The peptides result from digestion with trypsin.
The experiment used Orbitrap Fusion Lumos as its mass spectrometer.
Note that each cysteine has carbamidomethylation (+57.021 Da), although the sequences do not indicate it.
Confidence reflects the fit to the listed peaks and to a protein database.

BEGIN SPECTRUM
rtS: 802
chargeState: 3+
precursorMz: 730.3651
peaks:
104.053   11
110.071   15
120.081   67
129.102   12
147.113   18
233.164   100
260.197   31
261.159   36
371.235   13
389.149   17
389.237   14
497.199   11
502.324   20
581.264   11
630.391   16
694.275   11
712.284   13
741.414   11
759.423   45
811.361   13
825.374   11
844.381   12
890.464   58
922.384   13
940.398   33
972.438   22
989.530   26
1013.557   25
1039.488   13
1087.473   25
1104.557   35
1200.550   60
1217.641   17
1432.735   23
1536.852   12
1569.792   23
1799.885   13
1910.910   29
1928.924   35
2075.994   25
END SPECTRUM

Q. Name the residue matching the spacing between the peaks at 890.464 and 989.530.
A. The spacing of 99.066 matches valine (V), whose residue mass is 99.068.

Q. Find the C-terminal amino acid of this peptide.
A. Lysine (K).

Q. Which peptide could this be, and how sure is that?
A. LFETEHSQLDVMEQLELK
Chance of being right: 99%

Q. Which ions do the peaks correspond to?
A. immonium M at 104.053, immonium H at 110.071, immonium F at 120.081, y(1)-H2O at 129.102, y(1) at 147.113, a(2) at 233.164, y(2) at 260.197, b(2) at 261.159, int MEQ at 389.149, y(3) at 389.237, int ETEH at 497.199, y(4) at 502.324, y(6)-H2O at 741.414, y(6) at 759.423, b(7) at 844.381, y(7) at 890.464, b(8) at 972.438, y(8) at 989.530, y(9) at 1104.557, b(10) at 1200.550, y(10) at 1217.641, y(12) at 1432.735, y(13) at 1569.792, y(15) at 1799.885, y(16)-H2O at 1910.910, y(16) at 1928.924, y(17) at 2075.994

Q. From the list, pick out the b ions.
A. b2, b7, b8 and b10.

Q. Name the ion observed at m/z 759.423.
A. The ion y(6) gives the peak at m/z 759.423; it corresponds to the last 6 residues (EQLELK), charge 1+.